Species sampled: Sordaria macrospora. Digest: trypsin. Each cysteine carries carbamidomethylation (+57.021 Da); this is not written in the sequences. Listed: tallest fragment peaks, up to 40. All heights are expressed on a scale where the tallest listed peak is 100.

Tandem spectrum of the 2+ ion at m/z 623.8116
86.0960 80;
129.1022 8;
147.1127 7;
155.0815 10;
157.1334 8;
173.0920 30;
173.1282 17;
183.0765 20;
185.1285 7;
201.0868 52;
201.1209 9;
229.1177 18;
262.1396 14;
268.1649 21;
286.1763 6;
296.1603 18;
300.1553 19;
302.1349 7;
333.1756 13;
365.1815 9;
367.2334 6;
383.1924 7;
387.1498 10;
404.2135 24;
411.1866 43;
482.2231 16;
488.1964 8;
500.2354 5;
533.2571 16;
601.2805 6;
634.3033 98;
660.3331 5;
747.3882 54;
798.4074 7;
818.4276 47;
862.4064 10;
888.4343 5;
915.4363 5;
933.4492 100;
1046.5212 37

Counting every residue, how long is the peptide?
12 residues long.

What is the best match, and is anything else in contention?
EAIDAITEAADK
Confidence in the match: high, 99%

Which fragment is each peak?
86.10 is L/I immonium, 129.10 is y1-H2O, 147.11 is y1, 157.13 is int. AI-CO, 173.09 is a2, 183.08 is b2-H2O, 185.13 is int. AI, 201.09 is b2, 229.12 is int. ID, 262.14 is y2, 286.18 is a3, 296.16 is b3-H2O, 300.16 is int. AID, 302.13 is int. TEA, 333.18 is y3, 387.15 is int. EAAD, 404.21 is y4, 411.19 is b4-H2O, 482.22 is b5-H2O, 500.24 is b5, 533.26 is y5, 634.30 is y6, 747.39 is y7, 818.43 is y8, 915.44 is y9-H2O, 933.45 is y9

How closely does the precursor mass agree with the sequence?
theoretical_mz=623.8117; error=-0.2 ppm.